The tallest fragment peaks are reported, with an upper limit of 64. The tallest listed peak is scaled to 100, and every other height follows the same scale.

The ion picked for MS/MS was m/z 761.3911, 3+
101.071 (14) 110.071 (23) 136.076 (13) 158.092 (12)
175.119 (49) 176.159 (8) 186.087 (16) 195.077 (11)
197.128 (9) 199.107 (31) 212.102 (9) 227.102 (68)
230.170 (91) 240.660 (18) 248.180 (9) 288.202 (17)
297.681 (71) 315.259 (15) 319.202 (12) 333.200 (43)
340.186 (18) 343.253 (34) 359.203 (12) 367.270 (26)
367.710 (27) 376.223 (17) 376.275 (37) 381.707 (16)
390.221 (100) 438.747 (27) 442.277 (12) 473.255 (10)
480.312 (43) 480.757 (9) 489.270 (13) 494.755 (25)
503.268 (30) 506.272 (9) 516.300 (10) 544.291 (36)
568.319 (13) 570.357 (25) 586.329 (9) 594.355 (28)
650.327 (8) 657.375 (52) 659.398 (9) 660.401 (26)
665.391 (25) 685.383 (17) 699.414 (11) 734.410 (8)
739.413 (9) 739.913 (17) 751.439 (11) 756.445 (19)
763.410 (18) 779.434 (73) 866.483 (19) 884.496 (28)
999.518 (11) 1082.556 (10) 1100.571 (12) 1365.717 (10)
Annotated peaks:
  175.12 y1
  288.20 y2
  650.33 y5
  763.41 y6
  343.25 b1
  480.31 b2
  240.66 b2 2+
  594.36 b3
  297.68 b3 2+
  665.39 b4
  333.20 b4 2+
  779.43 b5
  390.22 b5 2+
  438.75 b6 2+
  503.27 b7 2+
  158.09 y1-NH3
  381.71 b5-NH3 2+
  494.76 b7-NH3 2+
  315.26 a1
  751.44 a5
  186.09 int(NA)
  199.11 int(PE-CO)
  212.10 int(NP)
  227.10 int(PE)
  340.19 int(PEL)
  101.07 immonium Q
  110.07 immonium H
  230.17 cleaved tag
Putative peptide: [TMT6plex]-IHNANPELTDGQIQAM[Dioxidation]LR
P(correct): 85%
Next best: something unlisted (prob. 15%)
Modifications: a TMT 6/10/11-plex tag on the N-terminus and dioxidation on M16
Mass error: -7.6 ppm
Intensity explained: 61%
Bonds covered: 11 of 17
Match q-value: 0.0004
Protein: Acetyl-CoA carboxylase 1 (Acaca, Q5SWU9)
Protein positions: 2231-2248
Neutral mass: 2281.151 Da
Residues the ladder does not order: L8-Q12, Q14-M16

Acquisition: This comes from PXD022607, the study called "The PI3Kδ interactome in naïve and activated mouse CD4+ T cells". The specimen is from Mus musculus. Proteins were subjected to digestion with trypsin. How were the spectra acquired? On Q Exactive Plus, using HCD.